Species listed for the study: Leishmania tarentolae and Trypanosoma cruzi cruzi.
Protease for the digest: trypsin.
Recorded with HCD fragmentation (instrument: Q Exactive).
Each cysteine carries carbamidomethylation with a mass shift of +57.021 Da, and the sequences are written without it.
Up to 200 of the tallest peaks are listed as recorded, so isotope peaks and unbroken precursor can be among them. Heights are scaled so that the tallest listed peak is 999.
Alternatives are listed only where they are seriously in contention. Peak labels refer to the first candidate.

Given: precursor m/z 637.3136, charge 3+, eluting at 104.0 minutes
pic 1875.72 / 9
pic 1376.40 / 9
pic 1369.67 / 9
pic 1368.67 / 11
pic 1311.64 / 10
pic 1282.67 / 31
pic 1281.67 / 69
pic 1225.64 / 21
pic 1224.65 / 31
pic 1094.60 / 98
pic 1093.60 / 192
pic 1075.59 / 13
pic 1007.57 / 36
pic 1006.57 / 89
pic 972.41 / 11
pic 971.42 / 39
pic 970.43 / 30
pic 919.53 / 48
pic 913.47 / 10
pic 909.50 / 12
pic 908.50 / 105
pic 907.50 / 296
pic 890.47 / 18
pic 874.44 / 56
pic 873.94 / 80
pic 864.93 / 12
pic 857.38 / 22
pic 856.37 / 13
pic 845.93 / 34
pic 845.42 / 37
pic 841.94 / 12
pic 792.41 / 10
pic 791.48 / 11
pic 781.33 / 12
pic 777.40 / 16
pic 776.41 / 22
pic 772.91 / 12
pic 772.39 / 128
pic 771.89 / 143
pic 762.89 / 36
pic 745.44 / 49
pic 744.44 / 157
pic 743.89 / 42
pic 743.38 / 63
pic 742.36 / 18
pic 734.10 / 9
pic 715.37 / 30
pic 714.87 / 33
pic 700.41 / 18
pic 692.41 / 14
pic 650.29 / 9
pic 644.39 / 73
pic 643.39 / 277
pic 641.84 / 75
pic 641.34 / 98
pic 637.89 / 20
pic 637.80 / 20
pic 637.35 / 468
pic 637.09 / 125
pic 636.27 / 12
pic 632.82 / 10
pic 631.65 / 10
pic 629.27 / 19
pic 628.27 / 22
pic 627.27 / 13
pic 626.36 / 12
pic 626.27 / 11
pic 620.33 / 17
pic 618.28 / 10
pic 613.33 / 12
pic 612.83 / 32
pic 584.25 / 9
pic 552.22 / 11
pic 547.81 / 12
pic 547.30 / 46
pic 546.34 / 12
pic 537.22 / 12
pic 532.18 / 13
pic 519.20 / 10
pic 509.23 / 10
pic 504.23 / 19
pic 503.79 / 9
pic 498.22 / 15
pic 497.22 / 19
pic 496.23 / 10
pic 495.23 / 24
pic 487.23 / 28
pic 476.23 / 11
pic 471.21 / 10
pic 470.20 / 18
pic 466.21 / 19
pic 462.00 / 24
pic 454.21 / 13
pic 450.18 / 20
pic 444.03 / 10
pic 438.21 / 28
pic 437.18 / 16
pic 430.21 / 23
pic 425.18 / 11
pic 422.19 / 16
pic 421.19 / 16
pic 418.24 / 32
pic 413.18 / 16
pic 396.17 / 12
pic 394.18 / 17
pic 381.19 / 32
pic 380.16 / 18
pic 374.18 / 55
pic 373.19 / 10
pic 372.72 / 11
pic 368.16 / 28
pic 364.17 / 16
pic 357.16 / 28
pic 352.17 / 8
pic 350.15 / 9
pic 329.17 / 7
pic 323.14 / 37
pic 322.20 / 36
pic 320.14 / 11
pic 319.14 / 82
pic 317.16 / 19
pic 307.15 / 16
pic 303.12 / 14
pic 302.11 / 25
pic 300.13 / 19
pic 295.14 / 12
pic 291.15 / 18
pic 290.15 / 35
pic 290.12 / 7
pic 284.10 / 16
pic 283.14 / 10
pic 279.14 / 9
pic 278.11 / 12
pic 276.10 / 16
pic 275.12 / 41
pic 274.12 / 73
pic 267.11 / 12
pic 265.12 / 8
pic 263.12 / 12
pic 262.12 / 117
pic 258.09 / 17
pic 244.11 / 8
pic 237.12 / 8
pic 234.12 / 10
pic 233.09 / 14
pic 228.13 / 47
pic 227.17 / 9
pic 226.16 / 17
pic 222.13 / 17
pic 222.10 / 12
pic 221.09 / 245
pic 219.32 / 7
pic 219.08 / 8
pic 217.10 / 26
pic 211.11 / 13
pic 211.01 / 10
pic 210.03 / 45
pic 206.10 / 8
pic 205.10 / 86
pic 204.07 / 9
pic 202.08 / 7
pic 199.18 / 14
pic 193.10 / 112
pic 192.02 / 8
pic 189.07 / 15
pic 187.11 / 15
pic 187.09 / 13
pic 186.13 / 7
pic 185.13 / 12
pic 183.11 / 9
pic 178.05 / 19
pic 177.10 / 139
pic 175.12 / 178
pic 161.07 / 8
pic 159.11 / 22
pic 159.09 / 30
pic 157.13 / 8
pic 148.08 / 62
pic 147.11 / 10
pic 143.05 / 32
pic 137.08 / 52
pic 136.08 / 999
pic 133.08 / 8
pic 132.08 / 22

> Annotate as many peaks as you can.
* 175.12 = y1 +R
* 290.15 = y2 +D
* 418.24 = y3 +K
* 546.34 = y4 +K
* 643.39 = y5 +P
* 322.20 = y5^2+
* 744.44 = y6 +T
* 372.72 = y6^2+
* 907.50 = y7 +Y
* 1006.57 = y8 +V
* 503.79 = y8^2+
* 1093.60 = y9 +S
* 547.30 = y9^2+
* 1224.65 = y10 +M
* 612.83 = y10^2+
* 1281.67 = y11 +G
* 641.34 = y11^2+
* 714.87 = y12^2+ +F
* 743.38 = y13^2+ +G
* 771.89 = y14^2+ +G
* 845.42 = y15^2+ +F
* 873.94 = y16^2+ +G
* 221.09 = b2 +YG
* 368.16 = b3 +F
* 425.18 = b4 +G
* 626.36 = y5-NH3
* 890.47 = y7-NH3
* 1075.59 = y9-H2O
* 632.82 = y11-NH3^2+
* 762.89 = y14-H2O^2+
* 864.93 = y16-H2O^2+
* 350.15 = b3-H2O
* 193.10 = a2
* 159.11 = SV-CO internal
* 161.07 = GM-CO internal
* 177.10 = GF-CO internal
* 187.11 = SV internal
* 189.07 = GM internal
* 205.10 = GF internal
* 219.08 = MS internal
* 226.16 = PK internal
* 237.12 = YT-CO internal
* 258.09 = GMS-H2O internal
* 262.12 = GFG internal
* 265.12 = YT internal
* 276.10 = GMS internal
* 319.14 = GFGG internal
* 136.08 = imm. Y
* 137.08 = imm. Y isotope
* 206.10 = GF internal isotope
* 222.10 = b2 isotope
* 263.12 = GFG internal isotope
* 320.14 = GFGG internal isotope
* 547.81 = y9^2+ isotope
* 613.33 = y10^2+ isotope
* 641.84 = y11^2+ isotope
* 644.39 = y5 isotope
* 715.37 = y12^2+ isotope
* 743.89 = y13^2+ isotope
* 745.44 = y6 isotope
* 772.39 = y14^2+ isotope
* 845.93 = y15^2+ isotope
* 874.44 = y16^2+ isotope
* 908.50 = y7 isotope
* 1007.57 = y8 isotope
* 1094.60 = y9 isotope
* 1225.64 = y10 isotope
* 1282.67 = y11 isotope

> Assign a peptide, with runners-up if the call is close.
YGFGGFGMSVYTPKKDR
Assignment confidence: high, 99%

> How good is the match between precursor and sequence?
Calculated m/z: 637.3137; error: -0.1 ppm.

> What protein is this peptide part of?
Uncharacterized protein (LtaPh_3634500, A0A640KUI5, Leishmania tarentolae), residues 39 to 55 (other genes whose proteins hold it: 3).

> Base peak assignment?
m/z 136.08: imm. Y, the immonium ion of tyrosine.